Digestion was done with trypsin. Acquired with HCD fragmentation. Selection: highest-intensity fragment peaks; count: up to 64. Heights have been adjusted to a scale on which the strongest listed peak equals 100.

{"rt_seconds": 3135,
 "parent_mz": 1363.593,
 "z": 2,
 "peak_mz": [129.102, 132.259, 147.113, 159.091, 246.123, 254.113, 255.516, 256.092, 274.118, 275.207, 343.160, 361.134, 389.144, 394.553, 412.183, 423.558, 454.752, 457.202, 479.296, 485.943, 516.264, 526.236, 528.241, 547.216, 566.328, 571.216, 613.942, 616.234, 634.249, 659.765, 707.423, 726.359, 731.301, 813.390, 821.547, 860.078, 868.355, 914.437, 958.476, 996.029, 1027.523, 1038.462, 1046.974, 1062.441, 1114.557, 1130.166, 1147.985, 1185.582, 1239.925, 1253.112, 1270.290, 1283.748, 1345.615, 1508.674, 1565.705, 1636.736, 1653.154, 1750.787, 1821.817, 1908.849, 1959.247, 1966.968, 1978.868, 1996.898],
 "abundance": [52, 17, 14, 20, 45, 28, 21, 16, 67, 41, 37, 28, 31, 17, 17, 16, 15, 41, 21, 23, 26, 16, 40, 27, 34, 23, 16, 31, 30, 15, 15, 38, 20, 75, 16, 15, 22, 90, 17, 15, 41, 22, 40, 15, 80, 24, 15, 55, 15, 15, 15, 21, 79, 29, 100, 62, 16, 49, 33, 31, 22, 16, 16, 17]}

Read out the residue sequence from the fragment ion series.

Since the precursor at m/z 1363.593 has charge 2+, its neutral mass is 2725.171 Da.

y series, read from the C-terminus, starting from water plus a proton (19.018):
y1 147.113: +128.095 = K
y2 275.207: +128.094 = K
y4 479.296: +204.089 = a gap consistent with F + G
y5 566.328: +87.032 = S
y6 726.359: +160.031 = C(+57.02)
y7 813.390: +87.031 = S
y8 914.437: +101.047 = T
y9 1027.523: +113.086 = L/I
y10 1114.557: +87.034 = S
y11 1185.582: +71.025 = A
y12 1345.615: +160.033 = C(+57.02)
y13 1508.674: +163.059 = Y
y14 1565.705: +57.031 = G
y15 1636.736: +71.031 = A
y16 1750.787: +114.051 = N
y17 1821.817: +71.030 = A
y18 1908.849: +87.032 = S
What is left from the last y ion to MH+: 817.33 = an unread stretch

Here is the b series, read from the N-terminus and starting from a proton (1.007):
b2 274.118: +273.111 = a gap consistent with C(+57.02) + L/I, or S + W
b3 389.144: +115.026 = D
b5 547.216: +158.072 = a gap consistent with A + S, or G + T
b6 634.249: +87.033 = S
b7 731.301: +97.052 = P

b 731.301 plus y 1908.849 differs from the neutral mass plus two protons by 87.04 = S

Result: [gap 273.111]D[gap 158.072]SPSSANAGYC(cam)ASLTSC(cam)S[gap 204.089]KK, incomplete where a mass is shown. L = Leu or Ile.

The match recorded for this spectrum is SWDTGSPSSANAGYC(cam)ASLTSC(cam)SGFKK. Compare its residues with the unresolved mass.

273.111 Da is SW, whose residues add up to 273.111.
158.072 Da is TG, whose residues add up to 158.069.
204.089 Da is GF, whose residues add up to 204.090.
Total: 2725.175 Da calculated, 2725.171 Da from the precursor.

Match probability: 99%
Marked peaks:
y14: 1565.71
y8: 914.44
y10: 1114.56
y12: 1345.62
y7: 813.39
b2: 274.12
y15: 1636.74
y11: 1185.58
y1-18: 129.10
y16: 1750.79
a2: 246.12
internal PSSAN: 457.20
y9: 1027.52
y2: 275.21
internal PSSANA: 528.24
y20^2: 1046.97
y6: 726.36
internal TGSP: 343.16
y5: 566.33
y17: 1821.82
b6-18: 616.23
b3: 389.14
y18: 1908.85
b6: 634.25
y13: 1508.67
internal DTGS: 361.13
b5: 547.22
y20-17^2: 1038.46
y4: 479.30
imm(W): 159.09
b7: 731.30
y19-17: 1978.87
y1: 147.11